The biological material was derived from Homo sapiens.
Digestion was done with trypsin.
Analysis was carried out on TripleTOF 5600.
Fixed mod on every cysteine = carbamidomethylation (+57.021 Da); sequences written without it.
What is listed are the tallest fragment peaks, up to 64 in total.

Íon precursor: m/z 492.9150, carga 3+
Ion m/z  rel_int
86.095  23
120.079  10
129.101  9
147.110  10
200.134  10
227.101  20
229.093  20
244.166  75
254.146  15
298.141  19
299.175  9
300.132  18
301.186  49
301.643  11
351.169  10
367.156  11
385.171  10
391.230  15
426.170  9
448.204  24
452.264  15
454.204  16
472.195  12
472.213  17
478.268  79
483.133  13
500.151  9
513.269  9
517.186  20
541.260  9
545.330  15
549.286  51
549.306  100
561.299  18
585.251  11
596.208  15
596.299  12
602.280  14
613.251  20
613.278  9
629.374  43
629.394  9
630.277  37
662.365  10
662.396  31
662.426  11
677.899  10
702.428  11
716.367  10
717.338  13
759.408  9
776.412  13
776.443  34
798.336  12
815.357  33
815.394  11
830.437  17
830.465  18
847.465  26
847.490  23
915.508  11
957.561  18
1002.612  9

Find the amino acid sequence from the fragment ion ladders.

Precursor: m/z 492.9150; charge: 3+; neutral mass: 1475.723 Da.

Reading from the C-terminal end, the y series starts at water plus a proton (19.018):
y1 147.110: +128.092 = K
y2 244.166: +97.056 = P
y3 391.230: +147.064 = F
y4 478.268: +87.038 = S
y5 549.306: +71.038 = A
y6 662.396: +113.090 = L/I
y7 776.443: +114.047 = N
y8 847.465: +71.022 = A
Taking the last y ion from MH+ leaves 629.27 = a stretch that the mass alone does not identify

The b ions, taken from the N-terminus, build up from a proton (1.007):
b2 229.093: +228.086 = a gap (could be M + P, or N + N, in either order)
b3 300.132: +71.039 = A
b5 517.186: +217.054 = a gap (could be C(+57.02) + G, in either order)
b6 630.277: +113.091 = L/I
b8 815.357: +185.080 = a gap (could be A + N, or G + Q, in either order)

So far the sequence reads [228.086]A[217.054]LANLASFPK, with masses in place of the unread parts. L is written for L/I.

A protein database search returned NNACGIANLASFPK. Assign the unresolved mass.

- NN: calculated 228.086, observed 228.086
- C[Carbamidomethyl]G: calculated 217.052, observed 217.054
Its calculated mass is 1475.719 Da, and the precursor gives 1475.723.

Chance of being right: 0.99
Labelled peaks: 147.110 (y1+ +K); 244.166 (y2+ +P); 391.230 (y3+ +F); 478.268 (y4+ +S); 549.306 (y5+ +A); 662.396 (y6+ +L); 776.443 (y7+ +N); 847.465 (y8+ +A); 229.093 (b2+ +NN); 300.132 (b3+ +A); 517.186 (b5+ +CG); 630.277 (b6+ +I); 815.357 (b8+ +AN); 129.101 (y1-H2O+); 759.408 (y7-NH3+); 830.437 (y8-NH3+); 500.151 (b5-NH3+); 613.251 (b6-NH3+); 798.336 (b8-NH3+); 602.280 (a6+); 299.175 (int. IAN); 86.095 (L/I immonium); 120.079 (F immonium)